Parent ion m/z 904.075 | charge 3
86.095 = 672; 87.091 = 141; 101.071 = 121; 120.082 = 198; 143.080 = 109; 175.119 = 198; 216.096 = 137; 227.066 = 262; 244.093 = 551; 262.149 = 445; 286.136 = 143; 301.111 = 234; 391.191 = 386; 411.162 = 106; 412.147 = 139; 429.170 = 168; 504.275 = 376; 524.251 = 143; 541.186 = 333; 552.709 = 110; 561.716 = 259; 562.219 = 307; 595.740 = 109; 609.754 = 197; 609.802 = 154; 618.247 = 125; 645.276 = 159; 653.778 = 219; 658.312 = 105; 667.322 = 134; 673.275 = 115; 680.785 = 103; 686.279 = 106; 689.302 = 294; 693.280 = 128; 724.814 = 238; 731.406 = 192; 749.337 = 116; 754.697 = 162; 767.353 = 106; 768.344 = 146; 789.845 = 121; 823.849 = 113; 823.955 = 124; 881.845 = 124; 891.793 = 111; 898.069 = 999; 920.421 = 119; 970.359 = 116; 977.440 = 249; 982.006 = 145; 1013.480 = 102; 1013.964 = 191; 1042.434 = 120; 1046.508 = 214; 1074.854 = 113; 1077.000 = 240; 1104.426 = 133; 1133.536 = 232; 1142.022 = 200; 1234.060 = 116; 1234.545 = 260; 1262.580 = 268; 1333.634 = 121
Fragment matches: 898.069 -> precursor-H2O^3 | 86.095 -> immonium L/I | 244.093 -> b2 | 262.149 -> y2 | 391.191 -> y3 | 504.275 -> y4 | 541.186 -> b5-NH3 | 1262.580 -> y11 | 227.066 -> b2-NH3 | 977.440 -> y18^2 | 1077.000 -> y20^2 | 301.111 -> b3 | 1133.536 -> y10 | 1046.508 -> y9 | 175.119 -> y1 | 731.406 -> y6 | 429.170 -> b4 | 412.147 -> b4-NH3 | 216.096 -> a2 | 667.322 -> y12^2 | 1104.426 -> b10-H2O | 1333.634 -> y12 | 101.071 -> a1 | 1234.060 -> y23^2 | 143.080 -> int. AA | 411.162 -> b4-H2O | 686.279 -> b6 | 658.312 -> y12-H2O^2
Candidates:
#1 QDGQEQADDIIAAAESDAENILESR with a sodium ion in place of a proton (+21.982 Da) (unlocalised) [90%]
Taxon: Haloferax mediterranei

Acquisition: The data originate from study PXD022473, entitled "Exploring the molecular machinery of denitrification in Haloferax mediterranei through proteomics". The sample was sourced from Haloferax mediterranei ATCC 33500. Membrane pellet solubilised with Triton X-100, enriched by DEAE-Sepharose then Q-Sepharose; TCA precipitation, reduction, alkylation, trypsin in-solution digestion, C18 desalting; Agilent 1290 LC with AdvanceBio peptide mapping column, 6550 QTOF, positive ESI, Auto MS/MS top 20. The proteins were cleaved with trypsin. Fragmentation | CID.